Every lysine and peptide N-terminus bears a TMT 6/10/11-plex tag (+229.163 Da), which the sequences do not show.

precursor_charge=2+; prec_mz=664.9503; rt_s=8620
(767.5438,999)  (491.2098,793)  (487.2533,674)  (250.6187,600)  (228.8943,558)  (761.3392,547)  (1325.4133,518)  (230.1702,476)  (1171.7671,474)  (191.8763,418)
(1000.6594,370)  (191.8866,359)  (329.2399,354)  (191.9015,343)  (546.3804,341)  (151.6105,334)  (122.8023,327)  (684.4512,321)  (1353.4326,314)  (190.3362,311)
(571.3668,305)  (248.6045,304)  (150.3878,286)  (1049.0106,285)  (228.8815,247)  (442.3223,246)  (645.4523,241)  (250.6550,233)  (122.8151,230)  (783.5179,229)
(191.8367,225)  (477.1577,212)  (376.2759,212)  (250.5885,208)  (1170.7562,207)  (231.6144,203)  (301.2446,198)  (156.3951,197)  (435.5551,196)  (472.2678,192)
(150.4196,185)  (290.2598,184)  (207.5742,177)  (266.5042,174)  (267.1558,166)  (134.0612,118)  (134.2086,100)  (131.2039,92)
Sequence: VLELVGIK [99%]
Modifications: only the fixed ones
Calculated mass: 1327.8845 Da
Bond coverage: 6 of 7
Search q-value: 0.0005
Precursor neutral mass: 1327.886 Da
Explained peaks: 376.2759 y1, 546.3804 y3, 645.4523 y4, 1000.6594 y7, 329.2399 b1, 442.3223 b2, 571.3668 b3, 684.4512 b4, 783.5179 b5, 301.2446 a1, 230.1702 whole tag

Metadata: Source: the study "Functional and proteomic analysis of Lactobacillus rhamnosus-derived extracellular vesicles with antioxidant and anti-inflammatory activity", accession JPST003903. This sample is of Lacticaseibacillus rhamnosus origin. Recorded for this sample: strain: BS-Pro-8 (KCTC 15876BP); material: bacterial vesicles (extracellular vesicles and cell-derived vesicles, pooled); method: TMT 6-plex, nano-LC C18, Orbitrap Exploris 480; tmt channels: extracellular vesicles and cell-derived vesicles. The proteins underwent trypsin digestion. Fragment ions were generated by HCD.